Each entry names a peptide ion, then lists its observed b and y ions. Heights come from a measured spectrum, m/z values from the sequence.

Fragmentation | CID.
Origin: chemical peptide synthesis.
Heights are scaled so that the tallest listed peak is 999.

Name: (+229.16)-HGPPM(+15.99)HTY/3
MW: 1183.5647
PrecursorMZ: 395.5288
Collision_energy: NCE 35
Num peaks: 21
182.081 309 y1
184.118 200 b1^2+
212.629 218 b2^2+
261.155 381 b3^2+
283.129 563 y2
284.115 109 y4^2+
309.682 91 b4^2+
332.642 73 y5^2+
367.229 999 b1
381.168 726 y6^2+
383.199 708 b5^2+
409.679 436 y7^2+
420.188 127 y3
424.251 853 b2
451.729 871 b6^2+
502.253 563 b7^2+
521.303 73 b3
567.223 18 y4
664.276 527 y5
761.329 36 y6
765.392 54 b5

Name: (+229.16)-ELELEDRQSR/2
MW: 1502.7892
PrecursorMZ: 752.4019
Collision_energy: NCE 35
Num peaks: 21
331.172 40 y5^2+
359.213 130 b1
390.210 230 y3
452.236 20 y7^2+
472.297 50 b2
546.311 649 y4
557.801 50 b7^2+
573.299 240 y9^2+
601.339 260 b3
621.830 50 b8^2+
661.338 110 y5
665.346 340 b9^2+
714.424 160 b4
843.466 270 b5
903.464 60 y7
958.493 999 b6
1032.507 10 y8
1114.594 30 b7
1145.591 40 y9
1242.653 10 b8
1329.685 80 b9

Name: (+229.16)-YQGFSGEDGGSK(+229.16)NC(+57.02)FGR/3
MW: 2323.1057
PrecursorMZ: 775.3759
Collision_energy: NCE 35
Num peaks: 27
393.234 30 b1
505.774 10 y6^2+
521.292 40 b2
539.240 20 y4
549.290 10 y7^2+
577.801 10 y8^2+
578.314 30 b3
606.311 999 y9^2+
653.282 10 y5
663.825 70 y10^2+
725.382 50 b4
756.857 20 y12^2+
800.373 30 y13^2+
812.414 20 b5
836.423 10 b12^2+
869.435 10 b6
873.907 20 y14^2+
893.444 50 b13^2+
902.418 40 y15^2+
966.447 20 y16^2+
973.459 30 b14^2+
998.478 50 b7
1046.994 20 b15^2+
1075.504 70 b16^2+
1113.505 290 b8
1170.526 10 b9
1211.615 30 y9

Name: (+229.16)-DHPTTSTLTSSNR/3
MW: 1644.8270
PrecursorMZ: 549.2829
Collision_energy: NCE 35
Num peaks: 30
175.119 51 y1
241.632 34 b2^2+
282.640 17 y5^2+
289.162 34 y2
339.182 135 y6^2+
340.682 203 b4^2+
345.197 220 b1
376.194 152 y3
389.706 17 y7^2+
391.206 102 b5^2+
434.722 85 b6^2+
463.226 406 y4
482.256 982 b2
483.746 237 y9^2+
485.246 152 b7^2+
534.270 203 y10^2+
541.788 119 b8^2+
564.274 999 y5
582.796 559 y11^2+
592.311 119 b9^2+
635.827 51 b10^2+
677.358 356 y6
679.344 85 b11^2+
680.357 85 b4
736.365 34 b12^2+
778.405 169 y7
781.404 17 b5
865.437 169 y8
868.436 17 b6
966.485 186 y9

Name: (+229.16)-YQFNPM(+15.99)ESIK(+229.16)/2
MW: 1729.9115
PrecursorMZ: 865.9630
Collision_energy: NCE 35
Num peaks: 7
376.276 500 y1
521.292 250 b2
576.392 500 y3
668.361 250 b3
782.403 999 b4
949.523 500 y6
1155.534 250 b7

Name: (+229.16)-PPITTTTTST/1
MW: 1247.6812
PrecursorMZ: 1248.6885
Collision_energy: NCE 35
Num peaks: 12
409.193 10 y4
510.241 10 y5
537.360 330 b3
611.288 10 y6
638.407 370 b4
712.336 20 y7
739.455 360 b5
840.503 519 b6
922.473 30 y9
941.551 679 b7
1042.598 869 b8
1129.630 999 b9

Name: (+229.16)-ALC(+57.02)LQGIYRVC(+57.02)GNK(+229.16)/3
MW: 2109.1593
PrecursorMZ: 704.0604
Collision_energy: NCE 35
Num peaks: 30
301.207 290 b1
354.189 32 y4^2+
376.276 419 y1
403.723 32 y5^2+
414.291 226 b2
481.774 97 y6^2+
490.319 193 y2
547.340 451 y3
563.305 193 y7^2+
574.322 387 b3
619.847 97 y8^2+
648.358 548 y9^2+
652.871 419 b9^2+
687.406 419 b4
707.371 129 y4
712.388 161 y10^2+
768.930 290 y11^2+
782.420 129 b11^2+
806.439 451 y5
810.931 129 b12^2+
815.465 387 b5
848.945 838 y12^2+
867.953 451 b13^2+
872.486 419 b6
905.487 999 y13^2+
962.540 64 y6
985.570 354 b7
1125.604 64 y7
1148.634 97 b8
1295.709 32 y9

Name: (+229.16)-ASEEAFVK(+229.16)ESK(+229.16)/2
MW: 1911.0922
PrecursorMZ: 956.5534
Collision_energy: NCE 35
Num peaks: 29
301.207 130 b1
376.276 170 y1
388.239 130 b2
463.308 699 y2
517.282 410 b3
524.842 40 y5^2+
592.350 410 y3
598.376 130 y6^2+
633.895 390 y7^2+
646.325 889 b4
660.882 200 b8^2+
698.416 420 y8^2+
717.362 779 b5
725.403 430 b9^2+
762.937 100 y9^2+
768.919 190 b10^2+
806.453 500 y10^2+
864.430 999 b6
949.608 270 y4
963.498 290 b7
1048.677 599 y5
1195.745 609 y6
1266.782 699 y7
1320.756 430 b8
1395.825 360 y8
1449.799 549 b9
1524.867 120 y9
1536.831 160 b10
1611.899 310 y10